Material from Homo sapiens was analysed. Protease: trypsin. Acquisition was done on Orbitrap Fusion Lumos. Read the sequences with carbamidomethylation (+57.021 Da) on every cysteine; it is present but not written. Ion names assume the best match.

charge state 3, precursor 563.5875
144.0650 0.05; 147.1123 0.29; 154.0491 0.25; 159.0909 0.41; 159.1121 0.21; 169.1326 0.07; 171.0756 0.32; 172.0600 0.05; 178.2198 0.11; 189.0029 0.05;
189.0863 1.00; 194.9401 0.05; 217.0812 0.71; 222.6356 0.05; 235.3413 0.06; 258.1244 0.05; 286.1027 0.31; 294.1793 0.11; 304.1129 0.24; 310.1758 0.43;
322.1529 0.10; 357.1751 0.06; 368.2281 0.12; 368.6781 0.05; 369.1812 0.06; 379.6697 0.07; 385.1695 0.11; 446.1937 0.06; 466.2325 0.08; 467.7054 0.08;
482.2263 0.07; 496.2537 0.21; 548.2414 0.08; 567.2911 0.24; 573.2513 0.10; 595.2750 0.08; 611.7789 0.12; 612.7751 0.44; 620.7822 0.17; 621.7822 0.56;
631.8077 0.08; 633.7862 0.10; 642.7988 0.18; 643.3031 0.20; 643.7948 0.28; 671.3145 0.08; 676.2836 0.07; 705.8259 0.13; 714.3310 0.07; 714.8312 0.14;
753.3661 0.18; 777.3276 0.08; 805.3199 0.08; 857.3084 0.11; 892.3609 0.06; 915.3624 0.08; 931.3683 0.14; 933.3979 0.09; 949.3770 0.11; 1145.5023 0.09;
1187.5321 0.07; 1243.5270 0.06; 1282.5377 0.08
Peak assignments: y1 +K = 147.11 | y2 +Y = 310.18 | y3 +W = 496.25 | y4 +A = 567.29 | y5 +W = 753.37 | y6 +D(al) = 892.36 | y10(2+) = 643.79 | b2 +SE = 217.08 | b3 +S = 304.11 | y5-NH3(2+) = 368.68 | b3-H2O = 286.10 | b4-H2O = 385.17 | b5-H2O = 482.23 | a2 = 189.09 | WA internal = 258.12 | VPP internal = 294.18 | imm W = 159.09
Proposed peptide: SESVPPVTDWAWYK with an aluminium ion in place of three protons (+23.958 Da); the site is not settled, probability 90%
Observed mass: 1687.741 Da